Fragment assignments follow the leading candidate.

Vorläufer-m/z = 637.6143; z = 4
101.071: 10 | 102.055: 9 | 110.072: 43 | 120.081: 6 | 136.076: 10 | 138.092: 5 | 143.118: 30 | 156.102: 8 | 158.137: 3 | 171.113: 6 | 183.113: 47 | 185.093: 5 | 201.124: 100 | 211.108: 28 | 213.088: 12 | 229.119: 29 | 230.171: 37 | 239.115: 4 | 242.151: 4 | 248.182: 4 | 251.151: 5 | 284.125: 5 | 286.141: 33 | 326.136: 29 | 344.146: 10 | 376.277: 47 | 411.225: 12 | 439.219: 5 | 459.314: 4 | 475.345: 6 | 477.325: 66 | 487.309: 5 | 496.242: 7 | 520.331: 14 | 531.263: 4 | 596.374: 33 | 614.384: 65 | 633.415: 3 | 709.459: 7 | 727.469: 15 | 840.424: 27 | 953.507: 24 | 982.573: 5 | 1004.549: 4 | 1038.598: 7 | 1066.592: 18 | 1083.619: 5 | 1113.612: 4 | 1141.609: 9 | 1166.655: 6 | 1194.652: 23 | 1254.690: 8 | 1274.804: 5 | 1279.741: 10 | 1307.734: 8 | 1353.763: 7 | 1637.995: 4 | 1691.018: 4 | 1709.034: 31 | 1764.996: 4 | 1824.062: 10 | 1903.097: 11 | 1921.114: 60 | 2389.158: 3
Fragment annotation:
101.071: Q immonium
102.055: a1
110.072: H immonium
143.118: internal IG-28
171.113: internal IG
185.093: internal PD-28
201.124: a2
211.108: b2-18
213.088: internal PD
229.119: b2
230.171: whole tag
239.115: internal HT
242.151: internal LQ
251.151: internal IH
284.125: internal PDA
286.141: internal DIG
326.136: b3-18
344.146: b3
376.277: y1
439.219: b4-18
459.314: y2-18
477.325: y2
496.242: b5-18
596.374: y3-18
614.384: y3
709.459: y4-18
727.469: y4
1637.995: y12
1691.018: y13-18
1709.034: y13
1824.062: y14
1903.097: y15-18
1921.114: y15
Candidates, best first:
#1 EVDIGIPDATGRLEILQIHTK[TMT6plex] (99%)
Mods: a TMT 6/10/11-plex tag on K21 | Elemental formula: C110[13C]4H192N29[15N]O35 | Theoretical neutral mass: 2546.4271 Da | Mass error: +0.4 ppm | Explained intensity: 72% | Bond coverage: 10 of 20 | From protein: Transitional endoplasmic reticulum ATPase (VCP, P55072) | Species: Homo sapiens | Residues the ladder does not order: E1-V2, I4-I6, T10-Q17

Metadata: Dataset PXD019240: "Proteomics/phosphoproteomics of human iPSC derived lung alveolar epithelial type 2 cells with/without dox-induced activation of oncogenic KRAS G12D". Taxonomy: Homo sapiens. Sample conditions: strain: iPSC line with NKX2-1 GFP and SFTPC tdTomato reporters; material: iPSC-derived alveolar epithelial type 2 cells; genotype: doxycycline-inducible KRAS G12D in AAVS1; extract: whole proteome; tmt mix: doxycycline vs vehicle. Cleavage enzyme: trypsin. The experiment used Q Exactive HF-X as its mass spectrometer. Note that fragments of known charge are reported as if singly charged.